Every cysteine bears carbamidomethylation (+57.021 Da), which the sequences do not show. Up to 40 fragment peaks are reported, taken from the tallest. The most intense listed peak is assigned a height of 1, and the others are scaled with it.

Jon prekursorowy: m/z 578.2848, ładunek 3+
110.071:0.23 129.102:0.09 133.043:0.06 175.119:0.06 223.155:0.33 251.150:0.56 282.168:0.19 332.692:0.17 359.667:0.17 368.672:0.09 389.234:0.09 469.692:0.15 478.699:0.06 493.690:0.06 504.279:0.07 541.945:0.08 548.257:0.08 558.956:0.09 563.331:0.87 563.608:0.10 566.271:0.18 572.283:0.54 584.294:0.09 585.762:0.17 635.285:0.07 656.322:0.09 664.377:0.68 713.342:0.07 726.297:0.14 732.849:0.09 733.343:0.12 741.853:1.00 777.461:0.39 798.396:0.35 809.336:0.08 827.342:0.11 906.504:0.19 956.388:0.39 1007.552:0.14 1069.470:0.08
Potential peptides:
  HLGNGSCTEITPKYR (confidence 0.99)
Monoisotopic mass: 1731.8363 Da
Mass error: -2.1 ppm
Intensity explained: 91%
Measured neutral mass: 1731.833 Da
Order not shown by the fragments: G5-S6, P12-Y14
Interpreted peaks: Imm-H (110.071), Imm-C(cam) (133.043), y1 (175.119), a2 (223.155), b2 (251.150), y4^2 (282.168), y5^2 (332.692), y6^2 (389.234), b9-18^2 (469.692), b9^2 (478.699), y8^2 (504.279), b6-18 (548.257), y4 (563.331), b6 (566.271), precursor-18^3 (572.283), y9^2 (584.294), b11^2 (585.762), y11^2 (656.322), y5 (664.377), y12^2 (713.342), b7 (726.297), y13-18^2 (732.849), y13-17^2 (733.343), y13^2 (741.853), y6 (777.461), y14^2 (798.396), b8-18 (809.336), b8 (827.342), y7 (906.504), b9 (956.388), y8 (1007.552), b10 (1069.470)

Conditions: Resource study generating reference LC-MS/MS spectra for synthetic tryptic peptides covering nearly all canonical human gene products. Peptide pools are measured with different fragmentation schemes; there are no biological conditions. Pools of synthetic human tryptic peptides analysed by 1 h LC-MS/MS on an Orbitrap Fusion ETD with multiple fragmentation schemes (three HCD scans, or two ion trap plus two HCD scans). Experimental condition: run type: standard. Which fragmentation method? HCD. No biological sample was used; the peptides were synthesised.